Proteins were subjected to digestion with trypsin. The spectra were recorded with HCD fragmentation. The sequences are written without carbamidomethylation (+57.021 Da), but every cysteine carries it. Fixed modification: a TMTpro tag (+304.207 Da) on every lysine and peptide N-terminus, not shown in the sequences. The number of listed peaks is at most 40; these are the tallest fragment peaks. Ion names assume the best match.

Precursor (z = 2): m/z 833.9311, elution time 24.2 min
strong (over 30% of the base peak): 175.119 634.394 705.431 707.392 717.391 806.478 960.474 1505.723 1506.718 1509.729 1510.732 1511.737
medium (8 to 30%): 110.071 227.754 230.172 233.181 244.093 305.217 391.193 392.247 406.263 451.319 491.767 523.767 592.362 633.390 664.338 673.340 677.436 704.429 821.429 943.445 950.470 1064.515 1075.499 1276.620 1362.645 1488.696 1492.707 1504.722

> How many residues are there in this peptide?
The peptide has 12 residues.

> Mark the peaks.
175.12 y1, 391.19 y3, 717.39 y6, 960.47 y8, 1075.50 y9, 392.25 b1, 592.36 b3, 707.39 b4, 821.43 b5, 950.47 b6, 1064.52 b7, 943.45 y8-NH3, 305.22 tag ion

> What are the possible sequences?
SSIDNENLVSER
Certainty: confident, 99%
Other candidates: nothing close

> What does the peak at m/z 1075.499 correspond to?
m/z 1075.499, ion y9, the last 9 residues (DNENLVSER), charge 1+.

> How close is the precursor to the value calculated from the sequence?
The calculated m/z is 833.9320, so the error is -1.1 ppm.

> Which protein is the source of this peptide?
A-kinase anchor protein 9 (AKAP9, Q99996), residues 1641 to 1652.

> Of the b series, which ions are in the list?
b1, b3, b4, b5, b6 and b7.